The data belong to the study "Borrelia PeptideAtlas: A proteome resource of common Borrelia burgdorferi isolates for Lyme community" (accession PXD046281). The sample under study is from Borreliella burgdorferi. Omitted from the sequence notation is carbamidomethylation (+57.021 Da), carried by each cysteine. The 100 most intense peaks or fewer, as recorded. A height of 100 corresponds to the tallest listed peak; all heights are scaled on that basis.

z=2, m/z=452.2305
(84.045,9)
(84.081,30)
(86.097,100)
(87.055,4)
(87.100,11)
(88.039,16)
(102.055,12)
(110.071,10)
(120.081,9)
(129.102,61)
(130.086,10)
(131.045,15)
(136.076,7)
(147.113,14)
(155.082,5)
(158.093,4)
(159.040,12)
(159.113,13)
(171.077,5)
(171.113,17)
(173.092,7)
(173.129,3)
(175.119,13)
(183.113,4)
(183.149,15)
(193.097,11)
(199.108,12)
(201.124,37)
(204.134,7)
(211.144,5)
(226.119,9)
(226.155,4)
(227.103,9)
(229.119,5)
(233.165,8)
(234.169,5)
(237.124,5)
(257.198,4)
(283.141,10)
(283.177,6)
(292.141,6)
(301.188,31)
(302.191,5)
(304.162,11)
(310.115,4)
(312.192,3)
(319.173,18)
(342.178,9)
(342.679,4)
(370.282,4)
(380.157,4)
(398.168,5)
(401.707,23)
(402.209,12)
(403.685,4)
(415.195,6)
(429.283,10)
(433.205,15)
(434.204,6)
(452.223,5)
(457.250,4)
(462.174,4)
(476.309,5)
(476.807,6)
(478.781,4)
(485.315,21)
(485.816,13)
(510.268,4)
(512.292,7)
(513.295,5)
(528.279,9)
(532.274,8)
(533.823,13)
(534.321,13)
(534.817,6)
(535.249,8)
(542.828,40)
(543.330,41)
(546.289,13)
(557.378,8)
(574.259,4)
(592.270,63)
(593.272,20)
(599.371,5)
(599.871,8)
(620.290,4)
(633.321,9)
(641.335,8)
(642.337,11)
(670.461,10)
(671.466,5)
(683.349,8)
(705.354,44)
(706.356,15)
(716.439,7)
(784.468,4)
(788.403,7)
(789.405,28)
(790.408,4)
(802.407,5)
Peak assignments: 175.119 -> y1 +R, 304.162 -> y2 +E, 433.205 -> y3 +E, 546.289 -> y4 +I, 158.093 -> y1-NH3, 415.195 -> y3-H2O, 528.279 -> y4-H2O, 226.119 -> b2-H2O, 227.103 -> b2-NH3, 292.141 -> b5-NH3 2+, 88.039 -> a1, 84.045 -> imm E-H2O, 84.081 -> imm K-NH3, 86.097 -> imm L/I, 87.055 -> imm N, 102.055 -> imm E, 87.100 -> imm L/I 13C, 434.204 -> y3 13C
First choice: N[Deamidated]KNIEER
P(correct): 0.75
Other candidates: NKN[Deamidated]IEER - 0.25
Too few site-determining ions to place the modification firmly.
Neutral mass: 902.446 Da